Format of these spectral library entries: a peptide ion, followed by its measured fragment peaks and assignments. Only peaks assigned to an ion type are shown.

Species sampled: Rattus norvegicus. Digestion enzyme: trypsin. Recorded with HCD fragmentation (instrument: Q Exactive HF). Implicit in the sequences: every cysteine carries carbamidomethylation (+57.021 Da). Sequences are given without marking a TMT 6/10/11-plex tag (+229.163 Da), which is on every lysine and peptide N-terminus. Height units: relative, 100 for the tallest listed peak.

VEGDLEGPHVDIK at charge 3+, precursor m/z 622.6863
102.0556 17 imm. E
110.0716 46 imm. H
230.1707 100 intact tag
301.2458 16 a1+
329.2411 15 b1+
376.2758 82 y1+
489.3612 63 y2+
497.7966 18 y7++
582.2985 37 b9++
604.3883 88 y3+
630.3311 49 b4+
689.3480 30 b11++
703.4566 49 y4+
743.4172 23 b5+
840.5195 14 y5+
872.4572 39 b6+
929.4780 53 b7+
Reliability: 0.99